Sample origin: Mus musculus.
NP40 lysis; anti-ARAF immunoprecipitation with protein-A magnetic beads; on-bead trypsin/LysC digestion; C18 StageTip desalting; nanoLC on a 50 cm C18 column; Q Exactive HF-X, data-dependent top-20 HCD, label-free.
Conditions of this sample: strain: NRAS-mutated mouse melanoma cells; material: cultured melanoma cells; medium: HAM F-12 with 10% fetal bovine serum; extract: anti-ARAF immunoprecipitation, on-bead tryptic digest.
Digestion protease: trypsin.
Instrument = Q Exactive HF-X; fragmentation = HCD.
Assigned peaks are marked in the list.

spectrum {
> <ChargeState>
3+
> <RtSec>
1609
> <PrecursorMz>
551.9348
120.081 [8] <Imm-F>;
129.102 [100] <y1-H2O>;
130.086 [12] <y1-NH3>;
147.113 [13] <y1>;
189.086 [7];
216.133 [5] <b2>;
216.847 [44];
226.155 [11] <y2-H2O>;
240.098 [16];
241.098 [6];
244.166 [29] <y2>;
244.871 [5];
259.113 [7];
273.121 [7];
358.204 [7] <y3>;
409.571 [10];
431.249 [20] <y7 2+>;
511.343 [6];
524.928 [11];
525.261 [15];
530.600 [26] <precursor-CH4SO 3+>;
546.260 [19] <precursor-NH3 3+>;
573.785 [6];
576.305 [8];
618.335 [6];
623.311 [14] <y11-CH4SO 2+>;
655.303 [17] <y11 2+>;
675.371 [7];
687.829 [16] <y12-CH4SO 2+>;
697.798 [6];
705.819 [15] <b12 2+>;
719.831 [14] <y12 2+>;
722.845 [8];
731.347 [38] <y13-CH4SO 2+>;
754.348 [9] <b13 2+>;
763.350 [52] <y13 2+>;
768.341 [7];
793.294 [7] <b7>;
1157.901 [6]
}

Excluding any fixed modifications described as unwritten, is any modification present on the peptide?
Yes, oxidation on M6.

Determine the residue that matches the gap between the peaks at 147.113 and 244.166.
The gap amounts to 97.053; the matching residue is proline (P) at residue mass 97.053.

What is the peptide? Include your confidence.
KSEGEM[Oxidation]DFLRSNPK
Probability correct: 0.99

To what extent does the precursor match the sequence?
Calc. m/z 551.9349, error -0.2 ppm.